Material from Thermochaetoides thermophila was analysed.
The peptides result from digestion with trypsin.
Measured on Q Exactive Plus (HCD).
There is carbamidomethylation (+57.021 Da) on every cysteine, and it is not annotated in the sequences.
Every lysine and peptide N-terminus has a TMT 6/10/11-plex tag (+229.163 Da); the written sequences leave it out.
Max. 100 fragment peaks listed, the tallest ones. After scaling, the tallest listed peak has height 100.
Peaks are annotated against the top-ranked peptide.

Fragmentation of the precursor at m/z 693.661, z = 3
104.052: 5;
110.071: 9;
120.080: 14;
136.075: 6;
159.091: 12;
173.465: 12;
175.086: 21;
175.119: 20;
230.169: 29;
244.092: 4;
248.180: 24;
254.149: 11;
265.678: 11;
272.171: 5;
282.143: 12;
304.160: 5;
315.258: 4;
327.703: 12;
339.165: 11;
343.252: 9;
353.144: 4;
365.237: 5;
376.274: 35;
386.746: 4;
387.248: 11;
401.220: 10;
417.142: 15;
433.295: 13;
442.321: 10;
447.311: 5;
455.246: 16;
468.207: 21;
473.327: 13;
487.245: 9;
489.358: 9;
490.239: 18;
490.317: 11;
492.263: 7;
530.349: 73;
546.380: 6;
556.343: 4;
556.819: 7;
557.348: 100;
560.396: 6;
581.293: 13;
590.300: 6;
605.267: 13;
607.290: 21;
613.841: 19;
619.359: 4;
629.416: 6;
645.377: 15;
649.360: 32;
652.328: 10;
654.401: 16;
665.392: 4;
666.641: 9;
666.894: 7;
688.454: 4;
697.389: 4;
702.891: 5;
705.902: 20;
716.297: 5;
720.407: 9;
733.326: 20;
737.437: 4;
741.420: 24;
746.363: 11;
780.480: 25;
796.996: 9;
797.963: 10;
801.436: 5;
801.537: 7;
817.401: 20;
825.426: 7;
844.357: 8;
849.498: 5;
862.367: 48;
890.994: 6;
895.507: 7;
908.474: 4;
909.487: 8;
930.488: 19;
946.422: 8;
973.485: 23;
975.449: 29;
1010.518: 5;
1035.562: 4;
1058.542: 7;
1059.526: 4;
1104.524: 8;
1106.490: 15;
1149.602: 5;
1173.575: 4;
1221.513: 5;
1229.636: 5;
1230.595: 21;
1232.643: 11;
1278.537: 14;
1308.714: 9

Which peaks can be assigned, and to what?
y1 +R (175.119) | y2 +E (304.160) | y3 +W (490.239) | y4 +D (605.267) | y5 +Q (733.326) | y6 +E (862.367) | y7 +L (975.449) | y8 +M (1106.490) | y9 +D (1221.513) | y10 +G (1278.537) | b1 +I (343.252) | b2 +V (442.321) | b3 +D (557.348) | b4 +P (654.401) | b5 +M(+15.99) (801.436) | b7 +GD (973.485) | b8 +M (1104.524) | y5-NH3 (716.297) | y6-H2O (844.357) | b5-CH4SO (737.437) | b7-CH4SO (909.487) | a1 (315.258) | internal-DPM(+15.99)G (417.142) | imm. M (104.052) | imm. W (159.091) | intact tag (230.169)

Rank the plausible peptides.
* IVDPM(+15.99)GDMLEQDWER	near certain, 99%

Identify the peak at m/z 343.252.
The peak at m/z 343.252 is b1: the first residue (I), charge 1+.